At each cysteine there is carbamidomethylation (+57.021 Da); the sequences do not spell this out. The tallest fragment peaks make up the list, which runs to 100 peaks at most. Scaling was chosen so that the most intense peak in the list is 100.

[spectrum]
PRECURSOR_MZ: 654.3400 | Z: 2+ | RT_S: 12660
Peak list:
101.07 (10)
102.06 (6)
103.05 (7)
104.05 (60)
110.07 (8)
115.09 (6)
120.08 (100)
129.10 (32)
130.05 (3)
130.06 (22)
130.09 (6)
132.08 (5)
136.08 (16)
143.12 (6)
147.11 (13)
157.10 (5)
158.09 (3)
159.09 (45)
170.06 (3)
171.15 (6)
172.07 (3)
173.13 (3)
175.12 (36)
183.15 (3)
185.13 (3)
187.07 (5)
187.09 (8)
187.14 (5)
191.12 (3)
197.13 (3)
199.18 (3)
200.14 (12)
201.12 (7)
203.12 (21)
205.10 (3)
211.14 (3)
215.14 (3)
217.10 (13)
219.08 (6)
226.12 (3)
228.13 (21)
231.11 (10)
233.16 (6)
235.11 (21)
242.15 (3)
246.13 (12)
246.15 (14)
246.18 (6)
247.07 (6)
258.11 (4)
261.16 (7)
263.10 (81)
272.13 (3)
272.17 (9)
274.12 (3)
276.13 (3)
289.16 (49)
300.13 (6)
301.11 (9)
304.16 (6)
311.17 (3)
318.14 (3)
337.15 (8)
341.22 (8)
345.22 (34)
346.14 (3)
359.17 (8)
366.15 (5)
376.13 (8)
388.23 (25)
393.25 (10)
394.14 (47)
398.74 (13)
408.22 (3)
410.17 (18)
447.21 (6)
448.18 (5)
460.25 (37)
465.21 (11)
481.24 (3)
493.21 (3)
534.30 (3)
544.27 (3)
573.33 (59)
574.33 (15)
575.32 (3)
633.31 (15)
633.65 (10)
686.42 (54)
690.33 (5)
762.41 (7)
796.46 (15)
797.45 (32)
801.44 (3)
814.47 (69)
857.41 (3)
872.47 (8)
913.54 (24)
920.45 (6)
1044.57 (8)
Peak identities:
* 175.12 = y1 +R
* 246.15 = y2 +A
* 345.22 = y3 +V
* 460.25 = y4 +D
* 573.33 = y5 +I
* 686.42 = y6 +L
* 814.47 = y7 +Q
* 913.54 = y8 +V
* 1044.57 = y9 +M
* 263.10 = b2 +FD
* 394.14 = b3 +M
* 493.21 = b4 +V
* 158.09 = y1-NH3
* 796.46 = y7-H2O
* 797.45 = y7-NH3
* 398.74 = y7-H2O(2+)
* 376.13 = b3-H2O
* 235.11 = a2
* 366.15 = a3
* 465.21 = a4
* 200.14 = int(VQ-CO)
* 203.12 = int(MV-CO)
* 219.08 = int(DM-CO)
* 228.13 = int(VQ)
* 231.11 = int(MV)
* 242.15 = int(QL)
* 247.07 = int(DM)
* 341.22 = int(VQL)
* 346.14 = int(DMV)
* 359.17 = int(MVQ)
* 101.07 = immonium Q
* 104.05 = immonium M
* 120.08 = immonium F
Peptide matches:
  FDMVQLIDVAR with an M+1 precursor: good
Chemical formula: C58H95N15O17S | Theoretical neutral mass: 1305.6751 Da | Bonds covered: 9 of 10 | Source protein: Serine/threonine-protein kinase A-Raf (ARAF, P10398) | Position in protein: 401-411 | Species: Homo sapiens | Observed mass: 1306.665 Da (M+1 peak) | Residues whose order the peaks leave open: F1-D2

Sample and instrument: The sample is from Homo sapiens. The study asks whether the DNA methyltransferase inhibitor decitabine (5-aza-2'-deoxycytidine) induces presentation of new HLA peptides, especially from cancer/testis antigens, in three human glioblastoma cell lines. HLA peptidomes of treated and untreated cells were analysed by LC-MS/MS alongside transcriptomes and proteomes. Sample conditions: material: glioblastoma cell line cells. These are HCD spectra.